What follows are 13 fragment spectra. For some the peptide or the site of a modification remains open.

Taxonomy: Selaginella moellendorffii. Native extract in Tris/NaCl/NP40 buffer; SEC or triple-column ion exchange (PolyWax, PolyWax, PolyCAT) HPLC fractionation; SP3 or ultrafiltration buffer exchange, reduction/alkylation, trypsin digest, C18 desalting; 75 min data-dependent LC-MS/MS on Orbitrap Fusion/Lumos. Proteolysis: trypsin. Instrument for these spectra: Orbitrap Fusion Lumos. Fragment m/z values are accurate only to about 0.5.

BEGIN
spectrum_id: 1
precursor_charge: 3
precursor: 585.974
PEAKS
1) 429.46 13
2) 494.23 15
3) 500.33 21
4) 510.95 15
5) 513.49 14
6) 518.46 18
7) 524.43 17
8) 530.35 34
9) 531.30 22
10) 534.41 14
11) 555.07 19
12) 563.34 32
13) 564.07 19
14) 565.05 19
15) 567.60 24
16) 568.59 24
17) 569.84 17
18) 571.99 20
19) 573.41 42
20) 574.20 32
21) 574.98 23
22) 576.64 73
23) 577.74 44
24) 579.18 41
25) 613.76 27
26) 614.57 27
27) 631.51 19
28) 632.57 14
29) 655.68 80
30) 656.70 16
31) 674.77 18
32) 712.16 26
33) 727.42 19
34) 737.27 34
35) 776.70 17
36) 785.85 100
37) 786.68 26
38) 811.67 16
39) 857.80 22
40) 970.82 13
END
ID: ADFISLHMPLTPATNK, probability 90%
Explained peaks: 530.35 [y5], 631.51 [y6], 655.68 [y12++], 712.16 [y13++], 785.85 [y14++], 534.41 [b5], 563.34 [b10++], 613.76 [b11++], 727.42 [y7-NH3]

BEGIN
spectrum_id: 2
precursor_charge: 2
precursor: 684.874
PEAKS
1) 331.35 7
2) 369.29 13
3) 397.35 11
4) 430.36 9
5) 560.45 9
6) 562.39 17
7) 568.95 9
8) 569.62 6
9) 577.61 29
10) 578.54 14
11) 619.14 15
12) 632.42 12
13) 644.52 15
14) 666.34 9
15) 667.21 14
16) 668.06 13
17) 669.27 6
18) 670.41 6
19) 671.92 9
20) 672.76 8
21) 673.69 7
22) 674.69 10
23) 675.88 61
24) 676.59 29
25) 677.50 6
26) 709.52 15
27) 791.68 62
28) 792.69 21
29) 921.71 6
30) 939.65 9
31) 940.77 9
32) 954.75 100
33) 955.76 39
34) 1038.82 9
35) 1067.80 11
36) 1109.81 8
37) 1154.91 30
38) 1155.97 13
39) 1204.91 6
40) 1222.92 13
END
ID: VDSLYDVFVAIK, probability 99%
Explained peaks: 331.35 [y3], 577.61 [y5], 791.68 [y7], 954.75 [y8], 1067.80 [y9], 1154.91 [y10], 578.54 [b5], 939.65 [b8], 1038.82 [b9], 1109.81 [b10], 1222.92 [b11], 397.35 [b4-H2O], 560.45 [b5-H2O], 921.71 [b8-H2O], 1204.91 [b11-H2O], 675.88 [precursor-H2O++], 955.76 [y8 isotope], 1155.97 [y10 isotope]

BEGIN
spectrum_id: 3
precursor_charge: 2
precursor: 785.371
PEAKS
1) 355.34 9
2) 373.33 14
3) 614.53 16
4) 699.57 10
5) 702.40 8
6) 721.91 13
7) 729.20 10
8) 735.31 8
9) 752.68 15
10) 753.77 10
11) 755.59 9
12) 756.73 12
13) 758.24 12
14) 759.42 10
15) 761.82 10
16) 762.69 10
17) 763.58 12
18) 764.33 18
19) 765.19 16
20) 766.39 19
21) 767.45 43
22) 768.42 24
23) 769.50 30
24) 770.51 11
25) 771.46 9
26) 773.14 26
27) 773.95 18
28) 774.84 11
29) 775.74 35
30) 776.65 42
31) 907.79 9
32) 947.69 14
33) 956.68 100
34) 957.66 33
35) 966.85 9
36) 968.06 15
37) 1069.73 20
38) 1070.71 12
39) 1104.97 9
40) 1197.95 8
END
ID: (+42.01)-ATSAQLPADEHMTR, probability 90%
Explained peaks: 956.68 [y8], 1069.73 [y9], 1197.95 [y10], 729.20 [y13++], 373.33 [b4], 614.53 [b6], 355.34 [b4-H2O], 776.65 [precursor-H2O++], 957.66 [y8 isotope], 1070.71 [y9 isotope]

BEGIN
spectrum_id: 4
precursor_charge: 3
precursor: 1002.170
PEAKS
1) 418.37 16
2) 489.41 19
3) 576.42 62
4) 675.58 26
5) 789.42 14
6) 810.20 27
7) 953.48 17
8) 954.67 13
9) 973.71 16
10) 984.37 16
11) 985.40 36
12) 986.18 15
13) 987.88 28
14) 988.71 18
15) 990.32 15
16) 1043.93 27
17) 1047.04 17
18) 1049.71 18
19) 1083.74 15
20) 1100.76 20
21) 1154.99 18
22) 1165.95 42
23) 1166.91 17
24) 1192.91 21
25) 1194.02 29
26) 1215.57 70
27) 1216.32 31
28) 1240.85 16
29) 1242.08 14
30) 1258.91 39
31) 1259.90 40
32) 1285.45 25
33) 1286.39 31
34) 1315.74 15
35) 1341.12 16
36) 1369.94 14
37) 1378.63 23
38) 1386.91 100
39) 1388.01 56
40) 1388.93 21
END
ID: FPDAANLELESAGAPSVAAFEELVSASVGR, probability 90%
Explained peaks: 418.37 [y4], 489.41 [y5], 576.42 [y6], 675.58 [y7], 1194.02 [y11], 810.20 [y16++], 953.48 [y20++], 1100.76 [b10], 1315.74 [b13], 1386.91 [b14], 1165.95 [b23++], 1215.57 [b24++], 1083.74 [b10-NH3], 1240.85 [b12-H2O], 1369.94 [b14-NH3], 1285.45 [b26-H2O++], 1378.63 [b28-H2O++], 1258.91 [b12 or b25++], 1388.01 [b14 isotope]

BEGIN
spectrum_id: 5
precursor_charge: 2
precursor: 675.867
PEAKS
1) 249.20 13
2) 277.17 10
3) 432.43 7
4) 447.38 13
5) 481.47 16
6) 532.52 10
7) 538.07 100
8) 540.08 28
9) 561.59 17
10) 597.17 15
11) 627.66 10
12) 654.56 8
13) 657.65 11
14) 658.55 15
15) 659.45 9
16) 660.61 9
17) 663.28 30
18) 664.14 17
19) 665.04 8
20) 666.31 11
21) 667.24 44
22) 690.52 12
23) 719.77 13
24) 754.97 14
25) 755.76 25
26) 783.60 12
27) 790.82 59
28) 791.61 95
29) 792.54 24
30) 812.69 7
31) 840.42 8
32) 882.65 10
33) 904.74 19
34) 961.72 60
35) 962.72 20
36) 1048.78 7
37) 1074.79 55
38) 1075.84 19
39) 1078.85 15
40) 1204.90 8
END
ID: YILGITEEERK, probability 99%
Explained peaks: 432.43 [y3], 561.59 [y4], 690.52 [y5], 791.61 [y6], 904.74 [y7], 961.72 [y8], 481.47 [y8++], 1074.79 [y9], 538.07 [y9++], 447.38 [b4], 790.82 [b7], 1048.78 [b9], 1204.90 [b10], 532.52 [a5], 667.24 [precursor-H2O++], 792.54 [y6 isotope], 962.72 [y8 isotope], 1075.84 [y9 isotope]

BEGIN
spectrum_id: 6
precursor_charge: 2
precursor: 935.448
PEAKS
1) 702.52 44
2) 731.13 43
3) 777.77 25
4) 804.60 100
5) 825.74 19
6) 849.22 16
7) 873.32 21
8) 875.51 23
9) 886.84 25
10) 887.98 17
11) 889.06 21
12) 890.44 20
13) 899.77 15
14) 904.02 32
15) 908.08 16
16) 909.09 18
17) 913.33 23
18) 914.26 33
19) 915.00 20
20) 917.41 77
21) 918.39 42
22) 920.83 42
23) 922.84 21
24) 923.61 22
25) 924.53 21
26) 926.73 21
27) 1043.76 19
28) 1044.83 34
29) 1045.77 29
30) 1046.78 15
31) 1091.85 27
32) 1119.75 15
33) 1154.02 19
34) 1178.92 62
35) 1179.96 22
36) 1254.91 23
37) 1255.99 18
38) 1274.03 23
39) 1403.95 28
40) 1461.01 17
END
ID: VYFGPGASTDESALQEAK, probability 90%
Explained peaks: 875.51 [y8], 1091.85 [y10], 1178.92 [y11], 1403.95 [y14], 702.52 [y14++], 1461.01 [y15], 731.13 [y15++], 804.60 [y16++], 926.73 [precursor-H2O++], 1179.96 [y11 isotope]

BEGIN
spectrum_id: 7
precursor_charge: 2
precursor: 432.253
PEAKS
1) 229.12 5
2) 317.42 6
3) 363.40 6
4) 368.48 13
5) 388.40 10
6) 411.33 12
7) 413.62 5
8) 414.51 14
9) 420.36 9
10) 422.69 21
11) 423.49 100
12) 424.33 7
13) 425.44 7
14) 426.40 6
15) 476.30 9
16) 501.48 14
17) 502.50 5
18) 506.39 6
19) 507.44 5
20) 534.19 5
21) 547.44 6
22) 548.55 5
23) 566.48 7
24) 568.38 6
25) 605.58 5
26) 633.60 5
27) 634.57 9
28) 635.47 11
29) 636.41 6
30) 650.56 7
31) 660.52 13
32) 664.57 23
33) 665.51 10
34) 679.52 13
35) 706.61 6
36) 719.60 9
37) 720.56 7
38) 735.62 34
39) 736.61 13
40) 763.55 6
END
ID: GAAYLALGK, probability 99%
Explained peaks: 317.42 [y3], 388.40 [y4], 501.48 [y5], 664.57 [y6], 735.62 [y7], 368.48 [y7++], 363.40 [b4], 476.30 [b5], 547.44 [b6], 660.52 [b7], 423.49 [precursor-H2O++], 502.50 [y5 isotope], 665.51 [y6 isotope], 736.61 [y7 isotope]

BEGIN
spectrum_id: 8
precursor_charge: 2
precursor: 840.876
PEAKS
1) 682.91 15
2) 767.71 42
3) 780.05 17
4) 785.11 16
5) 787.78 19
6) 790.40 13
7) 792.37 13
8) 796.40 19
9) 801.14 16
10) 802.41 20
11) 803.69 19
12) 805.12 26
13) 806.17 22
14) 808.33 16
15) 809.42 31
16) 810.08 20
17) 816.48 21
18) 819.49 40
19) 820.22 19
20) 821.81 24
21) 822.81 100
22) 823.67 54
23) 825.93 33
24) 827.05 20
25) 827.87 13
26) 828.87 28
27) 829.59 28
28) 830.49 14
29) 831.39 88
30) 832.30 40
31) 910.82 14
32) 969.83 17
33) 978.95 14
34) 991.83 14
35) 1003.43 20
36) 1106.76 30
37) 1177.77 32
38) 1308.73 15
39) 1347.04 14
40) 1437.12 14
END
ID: FPGAMADETVEEDAAK, probability 90%
Explained peaks: 991.83 [y9], 1106.76 [y10], 1177.77 [y11], 1308.73 [y12], 767.71 [y15++], 819.49 [b8], 831.39 [precursor-H2O++]

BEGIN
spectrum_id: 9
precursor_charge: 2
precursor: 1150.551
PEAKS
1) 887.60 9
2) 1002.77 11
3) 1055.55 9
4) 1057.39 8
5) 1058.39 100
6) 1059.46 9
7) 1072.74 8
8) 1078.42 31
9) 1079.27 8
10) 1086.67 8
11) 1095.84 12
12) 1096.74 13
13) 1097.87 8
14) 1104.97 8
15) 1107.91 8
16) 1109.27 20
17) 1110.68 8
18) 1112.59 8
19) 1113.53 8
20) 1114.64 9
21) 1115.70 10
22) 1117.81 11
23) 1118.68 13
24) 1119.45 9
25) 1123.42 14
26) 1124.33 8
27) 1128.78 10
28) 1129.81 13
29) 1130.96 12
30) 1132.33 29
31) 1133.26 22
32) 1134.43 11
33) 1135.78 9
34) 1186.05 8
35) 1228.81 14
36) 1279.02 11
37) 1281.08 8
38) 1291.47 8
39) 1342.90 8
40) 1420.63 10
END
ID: NAPPETYDAILIDSTDPDGPAK, probability 60%
Explained peaks: 887.60 [y9], 1002.77 [y10], 1115.70 [y11], 1228.81 [y12], 1058.39 [y20++], 1072.74 [b10], 1055.55 [b10-NH3]

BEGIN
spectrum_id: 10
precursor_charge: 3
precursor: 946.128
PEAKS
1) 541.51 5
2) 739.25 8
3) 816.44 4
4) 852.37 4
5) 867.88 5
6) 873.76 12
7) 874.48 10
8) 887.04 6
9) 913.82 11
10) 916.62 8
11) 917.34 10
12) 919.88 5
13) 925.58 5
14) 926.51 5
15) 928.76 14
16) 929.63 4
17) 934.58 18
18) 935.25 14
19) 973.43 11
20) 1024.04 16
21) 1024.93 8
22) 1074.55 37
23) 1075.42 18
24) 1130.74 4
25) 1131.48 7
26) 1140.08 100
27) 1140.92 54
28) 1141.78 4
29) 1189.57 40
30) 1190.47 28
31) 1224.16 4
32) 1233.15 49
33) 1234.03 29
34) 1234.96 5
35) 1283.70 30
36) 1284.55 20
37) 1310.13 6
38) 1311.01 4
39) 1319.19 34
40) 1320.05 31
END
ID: AEATSVMTTIEILATHSADEEYLGQR, probability 60%
Explained peaks: 973.43 [y17++], 1189.57 [y21++], 1130.74 [y20-H2O++], 874.48 [b9-H2O]

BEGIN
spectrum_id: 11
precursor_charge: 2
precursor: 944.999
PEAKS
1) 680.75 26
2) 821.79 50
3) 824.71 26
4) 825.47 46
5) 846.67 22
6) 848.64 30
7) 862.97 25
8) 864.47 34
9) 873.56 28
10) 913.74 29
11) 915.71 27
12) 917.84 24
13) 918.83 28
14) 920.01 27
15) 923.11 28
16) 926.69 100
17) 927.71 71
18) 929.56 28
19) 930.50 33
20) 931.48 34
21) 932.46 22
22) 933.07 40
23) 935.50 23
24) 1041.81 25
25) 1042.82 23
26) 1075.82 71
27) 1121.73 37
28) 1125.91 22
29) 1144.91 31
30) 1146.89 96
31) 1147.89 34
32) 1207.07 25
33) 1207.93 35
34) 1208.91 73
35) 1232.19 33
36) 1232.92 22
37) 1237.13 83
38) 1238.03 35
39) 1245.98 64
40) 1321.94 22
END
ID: DSLSQLVANLTEESALAK, probability 60%
Explained peaks: 848.64 [y8], 1075.82 [y10], 1146.89 [y11], 1245.98 [y12], 1041.81 [b10], 1125.91 [b11-NH3], 1147.89 [y11 isotope]

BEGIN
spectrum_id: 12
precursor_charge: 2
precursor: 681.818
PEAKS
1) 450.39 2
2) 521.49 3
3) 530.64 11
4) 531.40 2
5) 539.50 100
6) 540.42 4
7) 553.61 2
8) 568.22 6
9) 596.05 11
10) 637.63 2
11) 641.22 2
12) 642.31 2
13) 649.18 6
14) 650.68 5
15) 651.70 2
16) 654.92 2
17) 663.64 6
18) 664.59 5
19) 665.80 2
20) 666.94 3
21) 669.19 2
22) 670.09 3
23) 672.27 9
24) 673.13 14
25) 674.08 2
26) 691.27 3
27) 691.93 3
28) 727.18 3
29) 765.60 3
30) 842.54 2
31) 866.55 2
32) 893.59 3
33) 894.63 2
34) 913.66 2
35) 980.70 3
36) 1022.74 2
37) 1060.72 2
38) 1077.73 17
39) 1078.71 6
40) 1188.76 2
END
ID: GDIPNTDEAFQR, probability 99%
Explained peaks: 521.49 [y4], 650.68 [y5], 765.60 [y6], 866.55 [y7], 980.70 [y8], 1077.73 [y9], 539.50 [y9++], 596.05 [y10++], 842.54 [b8], 1188.76 [b11], 530.64 [y9-H2O++], 673.13 [precursor-H2O++], 651.70 [y5 isotope], 1078.71 [y9 isotope]

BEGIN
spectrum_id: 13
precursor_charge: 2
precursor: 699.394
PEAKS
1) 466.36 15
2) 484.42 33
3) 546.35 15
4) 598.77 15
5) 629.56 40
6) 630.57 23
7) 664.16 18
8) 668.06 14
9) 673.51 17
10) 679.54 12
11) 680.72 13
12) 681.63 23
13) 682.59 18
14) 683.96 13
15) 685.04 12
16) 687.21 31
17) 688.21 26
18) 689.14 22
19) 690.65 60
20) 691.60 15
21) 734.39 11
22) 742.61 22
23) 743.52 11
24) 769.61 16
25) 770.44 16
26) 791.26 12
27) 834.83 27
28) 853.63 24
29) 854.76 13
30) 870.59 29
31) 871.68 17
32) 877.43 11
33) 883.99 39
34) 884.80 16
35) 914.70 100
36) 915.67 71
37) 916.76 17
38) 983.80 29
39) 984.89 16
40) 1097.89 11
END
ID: DSVLLQLPHFTK, probability 90%
Explained peaks: 629.56 [y5], 742.61 [y6], 870.59 [y7], 983.80 [y8], 598.77 [y10++], 769.61 [b7], 853.63 [y7-NH3], 690.65 [precursor-H2O++], 743.52 [y6 isotope], 854.76 [y7-NH3 isotope], 871.68 [y7 isotope], 984.89 [y8 isotope]